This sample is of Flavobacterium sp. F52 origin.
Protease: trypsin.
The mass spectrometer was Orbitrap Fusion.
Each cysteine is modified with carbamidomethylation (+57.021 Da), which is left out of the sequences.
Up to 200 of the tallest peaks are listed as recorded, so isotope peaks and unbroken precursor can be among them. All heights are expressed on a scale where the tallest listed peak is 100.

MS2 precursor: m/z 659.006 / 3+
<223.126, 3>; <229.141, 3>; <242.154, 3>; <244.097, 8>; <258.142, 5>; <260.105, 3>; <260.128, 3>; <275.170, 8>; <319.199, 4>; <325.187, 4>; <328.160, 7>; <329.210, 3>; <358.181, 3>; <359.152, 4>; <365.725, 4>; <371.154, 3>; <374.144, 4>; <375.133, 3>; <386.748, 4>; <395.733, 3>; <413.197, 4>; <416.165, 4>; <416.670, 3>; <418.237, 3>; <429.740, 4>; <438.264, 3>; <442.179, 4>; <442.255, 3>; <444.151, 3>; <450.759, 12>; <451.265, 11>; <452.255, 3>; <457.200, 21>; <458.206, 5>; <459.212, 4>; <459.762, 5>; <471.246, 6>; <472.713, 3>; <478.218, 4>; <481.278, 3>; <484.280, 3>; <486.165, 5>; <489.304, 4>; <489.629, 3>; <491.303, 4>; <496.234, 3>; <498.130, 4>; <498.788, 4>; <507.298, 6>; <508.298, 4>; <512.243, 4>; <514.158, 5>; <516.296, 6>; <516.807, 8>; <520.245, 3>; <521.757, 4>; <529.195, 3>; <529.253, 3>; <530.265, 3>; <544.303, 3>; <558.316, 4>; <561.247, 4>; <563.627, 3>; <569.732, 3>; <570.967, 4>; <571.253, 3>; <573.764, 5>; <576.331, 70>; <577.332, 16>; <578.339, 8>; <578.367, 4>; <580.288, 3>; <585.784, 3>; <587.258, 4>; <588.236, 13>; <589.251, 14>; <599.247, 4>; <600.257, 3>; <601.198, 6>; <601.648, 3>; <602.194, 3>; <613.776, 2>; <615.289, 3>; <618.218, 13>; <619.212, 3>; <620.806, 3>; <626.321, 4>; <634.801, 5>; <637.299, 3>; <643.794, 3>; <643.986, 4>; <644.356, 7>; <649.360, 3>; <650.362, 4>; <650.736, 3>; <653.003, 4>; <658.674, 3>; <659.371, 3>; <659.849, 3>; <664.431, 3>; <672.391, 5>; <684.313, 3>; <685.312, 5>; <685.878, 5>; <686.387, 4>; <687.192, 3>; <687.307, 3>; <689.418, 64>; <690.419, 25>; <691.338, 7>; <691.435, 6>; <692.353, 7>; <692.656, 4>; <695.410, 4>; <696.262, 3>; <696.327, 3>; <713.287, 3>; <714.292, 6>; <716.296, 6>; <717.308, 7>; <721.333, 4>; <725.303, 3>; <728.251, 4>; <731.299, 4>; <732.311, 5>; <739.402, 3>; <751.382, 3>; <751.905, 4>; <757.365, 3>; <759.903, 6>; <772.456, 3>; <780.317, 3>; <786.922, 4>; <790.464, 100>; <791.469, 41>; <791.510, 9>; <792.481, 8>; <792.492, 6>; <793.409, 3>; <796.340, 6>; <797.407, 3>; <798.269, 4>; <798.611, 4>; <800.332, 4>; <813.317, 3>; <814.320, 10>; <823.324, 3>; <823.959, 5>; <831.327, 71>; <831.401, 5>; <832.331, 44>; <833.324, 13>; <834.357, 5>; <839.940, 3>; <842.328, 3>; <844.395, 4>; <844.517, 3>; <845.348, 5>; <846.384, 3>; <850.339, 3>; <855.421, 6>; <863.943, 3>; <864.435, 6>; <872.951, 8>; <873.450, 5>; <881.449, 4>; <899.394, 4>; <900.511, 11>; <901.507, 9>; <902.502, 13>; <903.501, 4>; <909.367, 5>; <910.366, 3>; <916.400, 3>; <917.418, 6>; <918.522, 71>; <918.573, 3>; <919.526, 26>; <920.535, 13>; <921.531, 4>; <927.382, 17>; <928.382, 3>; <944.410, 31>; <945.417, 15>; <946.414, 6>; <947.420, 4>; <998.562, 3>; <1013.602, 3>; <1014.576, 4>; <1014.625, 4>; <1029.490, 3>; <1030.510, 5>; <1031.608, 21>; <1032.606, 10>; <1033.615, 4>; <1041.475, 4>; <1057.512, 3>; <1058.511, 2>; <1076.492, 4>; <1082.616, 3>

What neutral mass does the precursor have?
(m/z − 1.00728) × 3 = 1973.996 Da.

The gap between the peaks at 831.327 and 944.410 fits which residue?
Gap 113.083: leucine or isoleucine (L/I), residue mass 113.084.

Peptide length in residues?
Residue count: 17.

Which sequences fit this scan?
NVNEMQDILQTLSTLQK
Probability: 0.99

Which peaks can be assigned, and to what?
790.464,y7
831.327,b7
918.522,y8
576.331,y5
689.418,y6
832.331,b7 isotope
791.469,y7 isotope
944.410,b8
919.526,y8 isotope
690.419,y6 isotope
457.200,b4
1031.608,y9
927.382,b8-NH3
577.332,y5 isotope
945.417,b8 isotope
920.535,y8 2nd isotope
588.236,b5
450.759,y8-H2O++
451.265,y8-H2O++ isotope
900.511,y8-H2O
1032.606,y9 isotope
901.507,y8-H2O isotope
275.170,y2
872.951,y15-NH3++
578.339,y5 2nd isotope
328.160,b3
716.296,b6
759.903,y13++
507.298,y9-H2O++
946.414,b8 2nd isotope
459.762,y8++
672.391,y6-NH3
685.878,y12-NH3++
258.142,y2-NH3
458.206,b4 isotope
873.450,y15-NH3++ isotope
1014.576,y9-NH3
881.449,y15++
558.316,y5-H2O
921.531,y8 3rd isotope
489.304,y4
947.420,b8 3rd isotope
1033.615,y9 2nd isotope
653.003,prec-H2O+++
260.105,MQ internal
395.733,y7++
375.133,NEM internal
772.456,y7-H2O
1013.602,y9-H2O
813.317,b7-H2O
1057.512,b9
928.382,b8-NH3 isotope
1058.511,b9 isotope

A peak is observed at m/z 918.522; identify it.
The signal at m/z 918.522 is annotated y8: the last 8 residues (QTLSTLQK), charge 1+.

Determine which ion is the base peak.
The identity of the m/z 790.464 peak is y7: the last 7 residues (TLSTLQK), charge 1+.